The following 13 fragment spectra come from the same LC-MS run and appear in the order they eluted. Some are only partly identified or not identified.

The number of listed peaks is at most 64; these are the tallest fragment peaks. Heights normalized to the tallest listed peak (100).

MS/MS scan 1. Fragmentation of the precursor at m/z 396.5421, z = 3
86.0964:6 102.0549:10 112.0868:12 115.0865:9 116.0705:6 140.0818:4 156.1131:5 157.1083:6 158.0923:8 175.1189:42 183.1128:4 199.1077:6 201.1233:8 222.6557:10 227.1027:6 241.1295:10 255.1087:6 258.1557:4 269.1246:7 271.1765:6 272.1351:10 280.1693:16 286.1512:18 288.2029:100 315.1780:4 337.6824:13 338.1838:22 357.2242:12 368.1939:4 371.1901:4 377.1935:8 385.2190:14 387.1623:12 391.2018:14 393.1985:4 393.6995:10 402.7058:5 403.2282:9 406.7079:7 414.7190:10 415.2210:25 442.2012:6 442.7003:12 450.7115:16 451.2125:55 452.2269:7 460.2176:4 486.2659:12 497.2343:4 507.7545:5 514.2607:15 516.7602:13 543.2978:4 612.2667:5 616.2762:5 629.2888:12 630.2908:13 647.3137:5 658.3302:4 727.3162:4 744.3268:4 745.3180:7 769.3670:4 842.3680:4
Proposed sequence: REVEDRDIR [high, 99%]
Error: -0.8 ppm; Order taken from the database: R1-E2
Peak annotations:
m/z 86.0964: Imm-L/I
m/z 102.0549: Imm-E
m/z 112.0868: Imm-R-NH3
m/z 157.1083: y1-H2O
m/z 158.0923: y1-NH3
m/z 175.1189: y1
m/z 258.1557: a2
m/z 269.1246: b2-NH3
m/z 271.1765: y2-NH3
m/z 272.1351: internal DR
m/z 280.1693: y4 2+
m/z 286.1512: b2
m/z 288.2029: y2
m/z 337.6824: y5 2+
m/z 357.2242: a3
m/z 368.1939: b3-NH3
m/z 385.2190: b3
m/z 387.1623: internal DRD
m/z 393.1985: b6 2+
m/z 403.2282: y3
m/z 442.2012: b7-NH3 2+
m/z 450.7115: b7 2+
m/z 486.2659: a4
m/z 497.2343: b4-NH3
m/z 514.2607: b4
m/z 612.2667: b5-NH3
m/z 629.2888: b5

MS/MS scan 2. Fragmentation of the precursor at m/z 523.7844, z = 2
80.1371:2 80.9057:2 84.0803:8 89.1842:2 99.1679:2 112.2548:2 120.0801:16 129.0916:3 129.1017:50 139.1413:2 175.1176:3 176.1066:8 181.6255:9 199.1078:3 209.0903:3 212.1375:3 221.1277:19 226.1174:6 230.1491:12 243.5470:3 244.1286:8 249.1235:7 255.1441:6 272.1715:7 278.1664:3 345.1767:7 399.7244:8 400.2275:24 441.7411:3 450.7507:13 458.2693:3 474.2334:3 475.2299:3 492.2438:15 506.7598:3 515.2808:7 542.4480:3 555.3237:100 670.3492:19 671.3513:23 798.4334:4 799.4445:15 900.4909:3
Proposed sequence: FTKDPSVPR [high, 99%]
Error: -1.3 ppm; Order taken from the database: F1-T2, S6-V7
Peak annotations:
m/z 84.0803: Imm-K-NH3
m/z 120.0801: Imm-F
m/z 175.1176: y1
m/z 212.1375: internal TK-H2O
m/z 221.1277: a2
m/z 230.1491: internal TK
m/z 244.1286: internal KD
m/z 249.1235: b2
m/z 255.1441: y2-NH3
m/z 272.1715: y2
m/z 278.1664: y5 2+
m/z 345.1767: internal TKD
m/z 399.7244: y7 2+
m/z 441.7411: y8-NH3 2+
m/z 458.2693: y4
m/z 474.2334: b4-H2O
m/z 492.2438: b4
m/z 515.2808: parent-NH3 2+
m/z 555.3237: y5
m/z 670.3492: y6
m/z 798.4334: y7

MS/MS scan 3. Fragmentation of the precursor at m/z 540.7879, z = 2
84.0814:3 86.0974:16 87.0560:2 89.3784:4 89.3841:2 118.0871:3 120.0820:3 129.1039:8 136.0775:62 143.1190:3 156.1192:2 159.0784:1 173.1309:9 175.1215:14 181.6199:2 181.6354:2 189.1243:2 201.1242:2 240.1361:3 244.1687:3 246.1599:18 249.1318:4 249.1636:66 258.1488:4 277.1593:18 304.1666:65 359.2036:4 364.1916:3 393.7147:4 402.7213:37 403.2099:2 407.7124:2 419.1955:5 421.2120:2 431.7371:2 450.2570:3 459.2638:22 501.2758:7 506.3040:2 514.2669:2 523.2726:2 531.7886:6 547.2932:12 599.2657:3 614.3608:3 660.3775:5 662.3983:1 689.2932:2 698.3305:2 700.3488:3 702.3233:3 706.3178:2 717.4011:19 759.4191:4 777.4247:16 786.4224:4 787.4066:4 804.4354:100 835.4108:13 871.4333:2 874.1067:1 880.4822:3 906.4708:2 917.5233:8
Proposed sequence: YLSGLKDER [high, 99%]
Error: +0.1 ppm; Order taken from the database: none
Peak annotations:
m/z 84.0814: Imm-K-NH3
m/z 86.0974: Imm-L/I
m/z 136.0775: Imm-Y
m/z 175.1215: y1
m/z 240.1361: internal LSG-H2O
m/z 249.1636: a2
m/z 258.1488: internal LSG
m/z 277.1593: b2
m/z 304.1666: y2
m/z 359.2036: y6 2+
m/z 364.1916: b3
m/z 393.7147: y7-H2O 2+
m/z 402.7213: y7 2+
m/z 419.1955: y3
m/z 421.2120: b4
m/z 450.2570: y8-H2O 2+
m/z 459.2638: y8 2+
m/z 531.7886: parent-H2O 2+
m/z 547.2932: y4
m/z 660.3775: y5
m/z 662.3983: b6
m/z 717.4011: y6
m/z 759.4191: b7-H2O
m/z 777.4247: b7
m/z 786.4224: y7-H2O
m/z 787.4066: y7-NH3
m/z 804.4354: y7
m/z 906.4708: b8
m/z 917.5233: y8

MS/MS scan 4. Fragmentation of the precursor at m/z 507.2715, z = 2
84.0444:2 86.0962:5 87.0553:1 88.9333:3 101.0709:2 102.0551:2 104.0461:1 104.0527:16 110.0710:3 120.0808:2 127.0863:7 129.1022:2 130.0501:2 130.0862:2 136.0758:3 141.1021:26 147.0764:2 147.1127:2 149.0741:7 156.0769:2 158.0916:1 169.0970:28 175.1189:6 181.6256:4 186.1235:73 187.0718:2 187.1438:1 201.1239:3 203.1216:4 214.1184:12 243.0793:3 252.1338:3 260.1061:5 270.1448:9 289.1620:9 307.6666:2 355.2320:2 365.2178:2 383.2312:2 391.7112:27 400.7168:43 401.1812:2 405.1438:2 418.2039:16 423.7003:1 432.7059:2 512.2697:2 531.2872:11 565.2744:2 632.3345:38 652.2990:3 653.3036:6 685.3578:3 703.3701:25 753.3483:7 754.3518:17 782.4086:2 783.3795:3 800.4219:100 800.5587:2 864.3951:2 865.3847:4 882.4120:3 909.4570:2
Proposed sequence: NVPATIEGGR [high, 99%]
Error: -1.7 ppm; Order taken from the database: N1-V2
Peak annotations:
m/z 84.0444: Imm-E-H2O
m/z 86.0962: Imm-L/I
m/z 87.0553: a1
m/z 102.0551: Imm-E
m/z 141.1021: internal PA-CO
m/z 158.0916: y1-NH3
m/z 169.0970: internal PA
m/z 175.1189: y1
m/z 186.1235: a2
m/z 187.0718: internal EG
m/z 214.1184: b2
m/z 252.1338: internal PAT-H2O
m/z 270.1448: internal PAT
m/z 289.1620: y3
m/z 307.6666: y6-H2O 2+
m/z 383.2312: internal PATI
m/z 391.7112: y8-H2O 2+
m/z 400.7168: y8 2+
m/z 401.1812: y4-NH3
m/z 418.2039: y4
m/z 512.2697: internal PATIE
m/z 531.2872: y5
m/z 632.3345: y6
m/z 685.3578: y7-H2O
m/z 703.3701: y7
m/z 782.4086: b8
m/z 800.4219: y8

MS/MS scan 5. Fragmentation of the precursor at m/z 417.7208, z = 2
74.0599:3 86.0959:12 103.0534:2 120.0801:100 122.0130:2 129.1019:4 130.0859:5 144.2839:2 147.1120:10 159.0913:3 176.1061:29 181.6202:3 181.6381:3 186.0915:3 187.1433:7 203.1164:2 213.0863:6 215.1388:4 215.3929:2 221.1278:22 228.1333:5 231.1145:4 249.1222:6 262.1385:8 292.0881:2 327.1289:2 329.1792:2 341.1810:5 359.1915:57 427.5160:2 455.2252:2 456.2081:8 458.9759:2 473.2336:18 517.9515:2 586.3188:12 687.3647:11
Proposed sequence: FTINPDK [high, 99%]
Error: -1.5 ppm; Order taken from the database: none
Peak annotations:
m/z 74.0599: Imm-T
m/z 86.0959: Imm-L/I
m/z 120.0801: Imm-F
m/z 129.1019: y1-H2O
m/z 130.0859: y1-NH3
m/z 147.1120: y1
m/z 187.1433: internal TI-CO
m/z 213.0863: internal PD
m/z 215.1388: internal TI
m/z 221.1278: a2
m/z 228.1333: internal IN
m/z 231.1145: b2-H2O
m/z 249.1222: b2
m/z 262.1385: y2
m/z 327.1289: internal NPD
m/z 329.1792: internal TIN
m/z 341.1810: y3-H2O
m/z 359.1915: y3
m/z 455.2252: y4-H2O
m/z 456.2081: y4-NH3
m/z 473.2336: y4
m/z 586.3188: y5
m/z 687.3647: y6

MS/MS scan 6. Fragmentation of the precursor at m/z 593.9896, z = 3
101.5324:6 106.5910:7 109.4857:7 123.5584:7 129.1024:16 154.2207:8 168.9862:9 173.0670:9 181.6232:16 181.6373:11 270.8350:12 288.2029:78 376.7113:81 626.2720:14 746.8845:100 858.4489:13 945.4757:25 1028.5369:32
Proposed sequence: RQRPVDGLAGAQQDLR [low, 60%]
Peak annotations:
m/z 288.2029: y2
m/z 376.7113: b6 2+
m/z 746.8845: b14 2+
m/z 858.4489: y8

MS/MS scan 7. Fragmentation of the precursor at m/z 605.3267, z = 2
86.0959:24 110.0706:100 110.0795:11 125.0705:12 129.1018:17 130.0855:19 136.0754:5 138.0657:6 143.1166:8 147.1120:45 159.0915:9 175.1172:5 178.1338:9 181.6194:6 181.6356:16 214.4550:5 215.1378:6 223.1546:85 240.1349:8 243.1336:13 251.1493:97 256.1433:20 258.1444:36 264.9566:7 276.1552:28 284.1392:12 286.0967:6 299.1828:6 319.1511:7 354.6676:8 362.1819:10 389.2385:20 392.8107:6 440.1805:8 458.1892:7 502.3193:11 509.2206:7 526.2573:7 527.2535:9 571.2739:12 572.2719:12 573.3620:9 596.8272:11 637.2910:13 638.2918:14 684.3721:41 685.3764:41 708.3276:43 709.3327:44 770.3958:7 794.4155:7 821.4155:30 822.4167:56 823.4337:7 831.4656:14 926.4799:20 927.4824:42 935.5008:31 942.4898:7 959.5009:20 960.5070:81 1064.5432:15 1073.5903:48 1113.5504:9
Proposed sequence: HLEEQALLEK [high, 99%]
Error: -1.0 ppm; Order taken from the database: H1-L2, E3-Q5
Peak annotations:
m/z 86.0959: Imm-L/I
m/z 110.0706: Imm-H
m/z 129.1018: y1-H2O
m/z 130.0855: y1-NH3
m/z 147.1120: y1
m/z 215.1378: internal LE-CO
m/z 223.1546: a2
m/z 243.1336: internal LE
m/z 251.1493: b2
m/z 258.1444: y2-H2O
m/z 276.1552: y2
m/z 319.1511: b5 2+
m/z 354.6676: b6 2+
m/z 362.1819: b3-H2O
m/z 389.2385: y3
m/z 458.1892: internal EEQA
m/z 502.3193: y4
m/z 573.3620: y5
m/z 637.2910: b5
m/z 708.3276: b6
m/z 821.4155: b7
m/z 959.5009: y8

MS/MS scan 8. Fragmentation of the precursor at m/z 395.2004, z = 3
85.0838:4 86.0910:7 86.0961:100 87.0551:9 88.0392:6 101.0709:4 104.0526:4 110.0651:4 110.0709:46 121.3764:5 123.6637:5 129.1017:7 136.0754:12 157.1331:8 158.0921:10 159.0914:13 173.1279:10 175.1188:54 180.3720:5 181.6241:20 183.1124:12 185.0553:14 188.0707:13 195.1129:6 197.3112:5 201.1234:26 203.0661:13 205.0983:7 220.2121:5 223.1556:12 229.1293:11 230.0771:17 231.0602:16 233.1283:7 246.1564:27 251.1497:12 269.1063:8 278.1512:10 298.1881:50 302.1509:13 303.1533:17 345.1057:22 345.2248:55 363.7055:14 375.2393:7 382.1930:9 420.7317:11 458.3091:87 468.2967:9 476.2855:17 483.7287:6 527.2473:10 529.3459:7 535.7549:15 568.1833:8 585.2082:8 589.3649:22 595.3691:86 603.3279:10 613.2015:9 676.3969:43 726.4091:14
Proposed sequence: LDDNMHLVAR [high, 99%]
Error: -1.8 ppm; Order taken from the database: none
Peak annotations:
m/z 86.0961: Imm-L/I
m/z 87.0551: Imm-N
m/z 88.0392: Imm-D
m/z 104.0526: Imm-M
m/z 110.0709: Imm-H
m/z 158.0921: y1-NH3
m/z 175.1188: y1
m/z 201.1234: a2
m/z 203.0661: internal DD-CO
m/z 223.1556: internal HL-CO
m/z 229.1293: y2-NH3
m/z 230.0771: internal DN
m/z 231.0602: internal DD
m/z 246.1564: y2
m/z 251.1497: internal HL
m/z 269.1063: internal MH
m/z 298.1881: y5 2+
m/z 345.1057: internal DDN
m/z 345.2248: y3
m/z 363.7055: y6 2+
m/z 382.1930: internal MHL
m/z 420.7317: y7 2+
m/z 458.3091: y4
m/z 527.2473: y9-NH3 2+
m/z 535.7549: y9 2+
m/z 595.3691: y5
m/z 726.4091: y6

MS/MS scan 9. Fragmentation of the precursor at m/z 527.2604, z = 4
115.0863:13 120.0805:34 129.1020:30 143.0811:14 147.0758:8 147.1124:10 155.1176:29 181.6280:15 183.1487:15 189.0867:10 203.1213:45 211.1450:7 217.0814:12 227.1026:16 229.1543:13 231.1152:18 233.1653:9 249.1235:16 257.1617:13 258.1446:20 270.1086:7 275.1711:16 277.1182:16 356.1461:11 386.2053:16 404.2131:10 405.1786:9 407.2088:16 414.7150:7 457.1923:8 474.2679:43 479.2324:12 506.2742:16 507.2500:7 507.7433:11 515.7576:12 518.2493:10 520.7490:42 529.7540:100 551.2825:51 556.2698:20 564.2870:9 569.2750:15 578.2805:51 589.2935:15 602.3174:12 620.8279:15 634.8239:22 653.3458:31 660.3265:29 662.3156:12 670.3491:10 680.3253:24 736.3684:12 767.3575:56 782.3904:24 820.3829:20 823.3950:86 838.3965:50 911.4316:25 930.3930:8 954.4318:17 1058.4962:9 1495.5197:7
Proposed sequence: KDETKPEETPIASEFEQK [high, 99%]
Error: -1.9 ppm; Protein: Dehydrin ERD14 (ERD14, P42763); Location: 38-55; Species: Arabidopsis thaliana; Order taken from the database: K1-K5, P6-E7
Peak annotations:
m/z 120.0805: Imm-F
m/z 129.1020: y1-H2O
m/z 147.1124: y1
m/z 183.1487: internal PI-CO
m/z 189.0867: internal SE-CO
m/z 211.1450: internal PI
m/z 217.0814: internal SE
m/z 227.1026: b2-NH3
m/z 249.1235: internal EF-CO
m/z 257.1617: y2-H2O
m/z 258.1446: y2-NH3
m/z 275.1711: y2
m/z 277.1182: internal EF
m/z 356.1461: b3-NH3
m/z 386.2053: y3-H2O
m/z 404.2131: y3
m/z 405.1786: internal FEQ
m/z 414.7150: b7 2+
m/z 457.1923: b4-NH3
m/z 479.2324: b8 2+
m/z 515.7576: y9-H2O 2+
m/z 520.7490: b9-H2O 2+
m/z 529.7540: b9 2+
m/z 551.2825: y4
m/z 569.2750: b10-H2O 2+
m/z 578.2805: b10 2+
m/z 602.3174: b5
m/z 634.8239: b11 2+
m/z 662.3156: y5-H2O
m/z 670.3491: b12 2+
m/z 680.3253: y5
m/z 767.3575: y6
m/z 820.3829: y7-H2O
m/z 838.3965: y7
m/z 1058.4962: b9

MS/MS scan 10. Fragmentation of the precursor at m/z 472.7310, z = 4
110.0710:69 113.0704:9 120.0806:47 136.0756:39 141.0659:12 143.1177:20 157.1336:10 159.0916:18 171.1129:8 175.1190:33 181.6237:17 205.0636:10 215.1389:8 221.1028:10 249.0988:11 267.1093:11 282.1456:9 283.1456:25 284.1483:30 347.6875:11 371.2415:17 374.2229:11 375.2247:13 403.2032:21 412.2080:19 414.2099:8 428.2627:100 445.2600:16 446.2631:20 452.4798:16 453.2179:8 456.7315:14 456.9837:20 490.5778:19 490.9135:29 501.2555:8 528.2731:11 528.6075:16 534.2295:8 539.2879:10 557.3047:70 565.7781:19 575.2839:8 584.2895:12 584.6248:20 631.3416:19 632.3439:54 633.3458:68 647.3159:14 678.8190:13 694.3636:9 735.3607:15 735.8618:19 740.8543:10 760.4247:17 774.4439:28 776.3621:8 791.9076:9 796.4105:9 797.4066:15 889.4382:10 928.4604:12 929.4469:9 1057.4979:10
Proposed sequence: M(ox)GTLIDRFDEHEGPVR [high, 99%]
Error: +0.2 ppm; Order taken from the database: M1-G2, R7-D9, P14-V15
Peak annotations:
m/z 110.0710: Imm-H
m/z 120.0806: Imm-F
m/z 141.0659: b2-CH4SO
m/z 175.1190: y1
m/z 205.0636: b2
m/z 347.6875: y6 2+
m/z 371.2415: y3
m/z 403.2032: y7-H2O 2+
m/z 412.2080: y7 2+
m/z 428.2627: y4
m/z 456.7315: parent-CH4SO 4+
m/z 456.9837: parent-CH4SO 4+ isotope
m/z 490.5778: y12 3+
m/z 490.9135: y12 3+ isotope
m/z 528.2731: y13 3+
m/z 528.6075: y13 3+ isotope
m/z 534.2295: internal DRFD
m/z 539.2879: y5-H2O
m/z 557.3047: y5
m/z 647.3159: b6
m/z 678.8190: y11 2+
m/z 694.3636: y6
m/z 735.3607: y12 2+
m/z 735.8618: y12 2+ isotope
m/z 791.9076: y13 2+

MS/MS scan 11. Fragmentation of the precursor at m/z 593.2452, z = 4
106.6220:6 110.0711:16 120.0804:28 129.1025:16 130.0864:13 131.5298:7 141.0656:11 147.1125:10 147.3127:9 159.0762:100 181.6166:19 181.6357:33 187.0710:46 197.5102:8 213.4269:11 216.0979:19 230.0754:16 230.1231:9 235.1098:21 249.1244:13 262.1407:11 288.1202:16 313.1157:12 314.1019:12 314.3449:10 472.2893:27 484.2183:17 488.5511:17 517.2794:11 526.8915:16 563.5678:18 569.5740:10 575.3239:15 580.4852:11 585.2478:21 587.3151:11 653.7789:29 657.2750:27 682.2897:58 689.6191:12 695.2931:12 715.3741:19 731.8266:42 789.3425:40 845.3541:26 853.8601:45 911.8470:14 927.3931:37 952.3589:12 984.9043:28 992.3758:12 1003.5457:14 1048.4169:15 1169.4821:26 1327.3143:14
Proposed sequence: DATNDFEDVGHSDTARDMMDK [high, 99%]
Error: -0.8 ppm; Protein: Cytochrome b5 isoform E (CYTB5-E, Q42342); Location: 54-74; Species: Arabidopsis thaliana; Order taken from the database: D1-A2, S12-D13, T14-M19
Peak annotations:
m/z 110.0711: Imm-H
m/z 120.0804: Imm-F
m/z 129.1025: y1-H2O
m/z 130.0864: y1-NH3
m/z 147.1125: y1
m/z 159.0762: a2
m/z 187.0710: b2
m/z 216.0979: internal TN
m/z 230.0754: internal ND
m/z 262.1407: y2
m/z 288.1202: b3
m/z 484.2183: y8 2+
m/z 569.5740: y15 3+
m/z 585.2478: y10 2+
m/z 653.7789: y11 2+
m/z 682.2897: y12 2+
m/z 731.8266: y13 2+
m/z 789.3425: y14 2+
m/z 845.3541: y15-NH3 2+
m/z 853.8601: y15 2+
m/z 927.3931: y16 2+
m/z 984.9043: y17 2+
m/z 1169.4821: y10

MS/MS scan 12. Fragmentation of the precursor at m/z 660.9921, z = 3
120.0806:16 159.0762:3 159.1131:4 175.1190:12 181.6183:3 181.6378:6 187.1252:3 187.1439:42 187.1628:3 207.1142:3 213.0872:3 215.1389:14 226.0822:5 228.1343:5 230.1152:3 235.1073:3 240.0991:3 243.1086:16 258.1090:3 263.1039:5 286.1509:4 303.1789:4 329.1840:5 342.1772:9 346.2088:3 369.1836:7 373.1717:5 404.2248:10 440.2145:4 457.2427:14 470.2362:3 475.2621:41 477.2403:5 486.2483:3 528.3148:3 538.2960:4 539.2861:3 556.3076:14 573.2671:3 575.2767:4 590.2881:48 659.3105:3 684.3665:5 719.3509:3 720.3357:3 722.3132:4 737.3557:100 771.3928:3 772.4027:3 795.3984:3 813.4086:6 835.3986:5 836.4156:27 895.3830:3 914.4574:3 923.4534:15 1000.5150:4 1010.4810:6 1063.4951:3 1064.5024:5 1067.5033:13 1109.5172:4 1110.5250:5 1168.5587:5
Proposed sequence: TINQVQETGSSVFDATQR [high, 99%]
Error: -0.2 ppm; Order taken from the database: T1-I2, S11-V12
Peak annotations:
m/z 120.0806: Imm-F
m/z 159.0762: internal TG
m/z 175.1190: y1
m/z 187.1439: a2
m/z 215.1389: b2
m/z 228.1343: internal IN
m/z 230.1152: internal TQ
m/z 235.1073: internal FD-CO
m/z 240.0991: internal QE-H2O
m/z 243.1086: internal NQ
m/z 258.1090: internal QE
m/z 263.1039: internal FD
m/z 286.1509: y2-NH3
m/z 303.1789: y2
m/z 329.1840: b3
m/z 342.1772: internal NQV
m/z 369.1836: y6 2+
m/z 404.2248: y3
m/z 440.2145: b4-NH3
m/z 457.2427: b4
m/z 470.2362: internal NQVQ
m/z 475.2621: y4
m/z 528.3148: a5
m/z 538.2960: b5-H2O
m/z 539.2861: b5-NH3
m/z 556.3076: b5
m/z 573.2671: y5-NH3
m/z 590.2881: y5
m/z 684.3665: b6
m/z 719.3509: y6-H2O
m/z 720.3357: y6-NH3
m/z 737.3557: y6
m/z 795.3984: b7-H2O
m/z 813.4086: b7
m/z 914.4574: b8
m/z 923.4534: y8
m/z 1010.4810: y9
m/z 1067.5033: y10
m/z 1168.5587: y11

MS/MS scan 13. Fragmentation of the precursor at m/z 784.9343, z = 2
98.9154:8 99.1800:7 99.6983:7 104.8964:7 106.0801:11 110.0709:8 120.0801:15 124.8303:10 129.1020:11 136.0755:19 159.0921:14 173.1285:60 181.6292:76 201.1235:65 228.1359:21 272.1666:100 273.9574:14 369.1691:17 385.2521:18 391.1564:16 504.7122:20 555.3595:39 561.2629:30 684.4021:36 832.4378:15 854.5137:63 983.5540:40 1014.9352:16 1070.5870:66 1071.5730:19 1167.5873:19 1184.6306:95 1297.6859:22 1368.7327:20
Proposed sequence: SLALNSEGLEGLIPR [high, 99%]
Error: -1.9 ppm; Order taken from the database: S1-L2, A3-L4, G8-L9, G11-L12, P14-R15
Peak annotations:
m/z 173.1285: a2
m/z 201.1235: b2
m/z 228.1359: internal LN
m/z 272.1666: y2
m/z 385.2521: b4
m/z 555.3595: y5
m/z 684.4021: y6
m/z 854.5137: y8
m/z 983.5540: y9
m/z 1070.5870: y10
m/z 1167.5873: b12-NH3
m/z 1184.6306: b12
m/z 1297.6859: b13
m/z 1368.7327: y13

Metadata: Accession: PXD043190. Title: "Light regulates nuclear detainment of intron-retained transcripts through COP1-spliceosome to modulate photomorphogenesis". organism=Arabidopsis thaliana. Conditions of this sample: genotype: DCS1 overexpression (YFP tag); treatment: immunoprecipitation bait DCS1 (YFP tag). The protein sample was treated with trypsin for digestion. The measurements used Orbitrap Fusion as the mass spectrometer and HCD for fragmentation.